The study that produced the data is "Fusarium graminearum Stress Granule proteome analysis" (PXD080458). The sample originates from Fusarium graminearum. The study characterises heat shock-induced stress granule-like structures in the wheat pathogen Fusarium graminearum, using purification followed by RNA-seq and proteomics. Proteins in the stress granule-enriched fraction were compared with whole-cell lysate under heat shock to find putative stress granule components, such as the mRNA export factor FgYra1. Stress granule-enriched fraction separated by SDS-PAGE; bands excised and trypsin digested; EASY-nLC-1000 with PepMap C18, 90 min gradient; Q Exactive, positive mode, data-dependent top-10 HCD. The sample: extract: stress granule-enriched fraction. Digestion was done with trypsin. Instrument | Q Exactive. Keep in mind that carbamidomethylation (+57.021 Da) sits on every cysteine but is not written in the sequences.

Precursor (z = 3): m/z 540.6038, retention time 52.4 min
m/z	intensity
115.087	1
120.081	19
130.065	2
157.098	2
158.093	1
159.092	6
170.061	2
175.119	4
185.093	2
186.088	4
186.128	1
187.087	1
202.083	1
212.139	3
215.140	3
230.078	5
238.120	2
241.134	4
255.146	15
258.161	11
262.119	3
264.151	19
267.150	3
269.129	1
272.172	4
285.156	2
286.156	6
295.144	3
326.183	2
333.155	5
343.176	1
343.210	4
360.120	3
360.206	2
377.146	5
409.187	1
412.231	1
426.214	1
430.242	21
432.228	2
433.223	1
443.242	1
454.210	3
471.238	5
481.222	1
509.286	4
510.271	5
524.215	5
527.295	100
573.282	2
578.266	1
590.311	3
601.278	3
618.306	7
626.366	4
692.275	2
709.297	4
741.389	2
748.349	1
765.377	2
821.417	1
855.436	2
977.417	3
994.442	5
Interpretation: WVGQFFNDVPSAPR (prob. 0.99)
Mods: none
Molecular formula: C76H106N20O20
Precursor error: +0.2 ppm
Intensity explained: 89%
Bond coverage: 12 of 13
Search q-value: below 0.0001
Neutral mass: 1618.790 Da
Residues the ladder does not order: W1-V2
Peak labels: 120.081 = imm F | 157.098 = internal-VG | 158.093 = y1-NH3 | 159.092 = imm W | 175.119 = y1 | 185.093 = internal-PS | 186.088 = internal-GQ | 202.083 = internal-ND-CO | 230.078 = internal-ND | 255.146 = y2-NH3 | 258.161 = a2 | 262.119 = internal-FN | 264.151 = y5++ | 267.150 = internal-FF-CO | 272.172 = y2 | 285.156 = internal-VGQ | 286.156 = b2 | 295.144 = internal-FF | 326.183 = y3-NH3 | 333.155 = internal-GQF | 343.176 = b3 | 343.210 = y3 | 377.146 = internal-FND | 409.187 = internal-FFN | 412.231 = y4-H2O | 430.242 = y4 | 432.228 = internal-VGQF | 443.242 = a4 | 454.210 = b4-NH3 | 471.238 = b4 | 509.286 = y5-H2O | 510.271 = y5-NH3 | 524.215 = internal-FFND | 527.295 = y5 | 590.311 = a5 | 601.278 = b5-NH3 | 618.306 = b5 | 626.366 = y6 | 741.389 = y7 | 748.349 = b6-NH3 | 765.377 = b6 | 855.436 = y8 | 977.417 = b8-NH3 | 994.442 = b8